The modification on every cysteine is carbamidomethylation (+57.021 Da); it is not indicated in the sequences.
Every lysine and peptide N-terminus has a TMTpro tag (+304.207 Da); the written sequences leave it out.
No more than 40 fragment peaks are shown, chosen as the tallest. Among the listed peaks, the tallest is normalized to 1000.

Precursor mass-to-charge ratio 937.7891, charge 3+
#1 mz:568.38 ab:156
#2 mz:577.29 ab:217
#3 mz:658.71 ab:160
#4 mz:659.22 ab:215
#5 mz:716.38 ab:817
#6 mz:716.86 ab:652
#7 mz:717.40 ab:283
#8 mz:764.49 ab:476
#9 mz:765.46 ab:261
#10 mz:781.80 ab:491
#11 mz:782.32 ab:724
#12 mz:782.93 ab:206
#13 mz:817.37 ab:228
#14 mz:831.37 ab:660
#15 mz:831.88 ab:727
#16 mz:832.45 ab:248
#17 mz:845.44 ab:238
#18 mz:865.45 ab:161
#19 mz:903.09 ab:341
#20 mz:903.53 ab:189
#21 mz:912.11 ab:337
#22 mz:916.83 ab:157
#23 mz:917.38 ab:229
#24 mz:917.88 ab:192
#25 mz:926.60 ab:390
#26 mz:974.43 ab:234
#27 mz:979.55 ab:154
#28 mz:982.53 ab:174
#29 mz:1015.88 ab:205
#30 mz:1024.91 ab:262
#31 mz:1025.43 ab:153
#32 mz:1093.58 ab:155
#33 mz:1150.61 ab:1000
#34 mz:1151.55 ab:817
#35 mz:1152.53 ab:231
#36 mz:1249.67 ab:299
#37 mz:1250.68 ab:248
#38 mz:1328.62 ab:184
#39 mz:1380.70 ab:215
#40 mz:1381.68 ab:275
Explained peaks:
- y4, 568.38
- y6, 764.49
- y7, 865.45
- y8, 979.55
- y9, 1093.58
- y10, 1150.61
- y11, 1249.67
- y12, 1380.70
- b3, 716.38
- b4, 845.44
- b5, 982.53
- b7 2+, 577.29
- b10 2+, 782.32
- b11 2+, 831.88
- b13 2+, 917.38
- b14 2+, 974.43
- b15 2+, 1024.91
- y6 iso1, 765.46
- y10 iso1, 1151.55
- y11 iso1, 1250.68
Hits: {"FYTEHGNYDMVGNNTPVFFVR": "confident"}
Mods: only the fixed ones
Theoretical neutral mass: 2810.3447 Da
Precursor error: +0.3 ppm
Explained intensity: 57%
Bond coverage: 12 of 20
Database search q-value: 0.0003
From protein: Catalase (KY5_5164c, A0A291QEZ8)
Position in protein: 112-132
Protein's organism: Streptomyces formicae
Observed mass: 2810.345 Da
Order not fixed by the main ion series: F1-T3, G6-N7, Y8-D9, P16-V17, F18-R21

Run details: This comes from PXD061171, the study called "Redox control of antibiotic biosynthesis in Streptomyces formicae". Species of origin: Streptomyces formicae. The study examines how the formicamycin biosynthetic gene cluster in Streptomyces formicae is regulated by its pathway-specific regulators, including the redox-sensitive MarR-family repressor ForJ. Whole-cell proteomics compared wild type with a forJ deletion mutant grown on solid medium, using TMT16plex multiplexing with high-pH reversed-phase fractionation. Conditions of this sample: material: whole-cell biomass; medium: SFM agar; time: 5 days growth. Peptides were produced with trypsin as the protease. Peptides were fragmented with CID and the spectra were recorded on Orbitrap Eclipse. Fragment tolerance: 0.5 m/z.